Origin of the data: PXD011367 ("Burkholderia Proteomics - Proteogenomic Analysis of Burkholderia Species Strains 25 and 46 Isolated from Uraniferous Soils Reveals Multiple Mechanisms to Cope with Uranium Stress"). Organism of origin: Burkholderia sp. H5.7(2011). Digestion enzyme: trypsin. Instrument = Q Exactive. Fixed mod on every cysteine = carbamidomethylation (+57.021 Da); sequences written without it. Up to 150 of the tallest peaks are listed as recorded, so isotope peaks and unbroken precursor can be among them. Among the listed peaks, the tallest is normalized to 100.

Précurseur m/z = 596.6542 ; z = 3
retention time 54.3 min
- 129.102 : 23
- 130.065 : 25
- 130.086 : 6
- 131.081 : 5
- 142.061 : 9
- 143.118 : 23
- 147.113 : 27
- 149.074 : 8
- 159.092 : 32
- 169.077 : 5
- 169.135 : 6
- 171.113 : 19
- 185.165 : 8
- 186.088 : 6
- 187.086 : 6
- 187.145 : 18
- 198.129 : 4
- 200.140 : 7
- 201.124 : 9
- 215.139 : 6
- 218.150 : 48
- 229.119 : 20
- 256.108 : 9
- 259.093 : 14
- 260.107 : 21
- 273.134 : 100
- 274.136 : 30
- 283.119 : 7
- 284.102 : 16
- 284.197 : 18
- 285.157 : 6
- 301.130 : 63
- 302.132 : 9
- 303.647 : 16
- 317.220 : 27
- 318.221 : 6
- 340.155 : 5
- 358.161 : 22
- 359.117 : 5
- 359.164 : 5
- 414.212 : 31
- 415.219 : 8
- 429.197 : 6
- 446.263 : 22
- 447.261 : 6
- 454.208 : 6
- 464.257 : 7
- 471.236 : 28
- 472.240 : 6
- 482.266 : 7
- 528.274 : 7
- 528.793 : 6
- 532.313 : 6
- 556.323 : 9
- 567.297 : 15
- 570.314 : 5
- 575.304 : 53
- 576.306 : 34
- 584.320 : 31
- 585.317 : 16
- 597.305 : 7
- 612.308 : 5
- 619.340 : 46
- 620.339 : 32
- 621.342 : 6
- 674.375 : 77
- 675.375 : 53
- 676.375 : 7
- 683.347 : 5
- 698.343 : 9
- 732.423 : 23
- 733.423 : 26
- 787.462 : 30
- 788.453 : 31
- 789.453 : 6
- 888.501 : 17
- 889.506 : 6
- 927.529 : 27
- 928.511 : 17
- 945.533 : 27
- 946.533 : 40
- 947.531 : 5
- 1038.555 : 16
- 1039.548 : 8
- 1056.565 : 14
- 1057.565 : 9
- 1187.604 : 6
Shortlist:
1. NWLGLMQGTLVEEVAK - confident
Molecular formula: C80H130N20O24S
Monoisotopic mass: 1786.9288 Da
Explained intensity: 73%
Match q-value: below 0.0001
Neutral mass: 1786.941 Da
Fragment matches: 273.134 = a2; 674.375 = y6; 301.130 = b2; 575.304 = y5; 675.375 = y6 M+1; 218.150 = y2; 576.306 = y5 M+1; 159.092 = W immonium; 414.212 = b3; 584.320 = b5; 274.136 = a2 M+1; 787.462 = y7; 471.236 = b4; 945.533 = y9; 927.529 = y9-H2O; 147.113 = y1; 317.220 = y3; 143.118 = LG-CO internal; 129.102 = y1-H2O; 446.263 = y4; 358.161 = VEE internal; 260.107 = MQ internal; 229.119 = VE internal; 171.113 = LG internal; 284.197 = LGL internal; 187.145 = TL-CO internal; 928.511 = y9-NH3; 888.501 = y8; 284.102 = b2-NH3; 567.297 = b5-NH3; 259.093 = EE internal; 1056.565 = y10-NH3; 698.343 = b6-NH3; 302.132 = b2 M+1; 1057.565 = y10-NH3 M+1; 556.323 = a5; 201.124 = y2-NH3; 415.219 = b3 M+1; 283.119 = b2-H2O; 676.375 = y6 M+2; 464.257 = y9-H2O++; 200.140 = y2-H2O; 454.208 = b4-NH3; 1187.604 = y11-NH3; 186.088 = QG internal; 429.197 = EEVA internal; 472.240 = b4 M+1; 130.086 = y1-NH3; 889.506 = y8 M+1; 215.139 = TL internal; 318.221 = y3 M+1; 359.164 = VEE internal M+1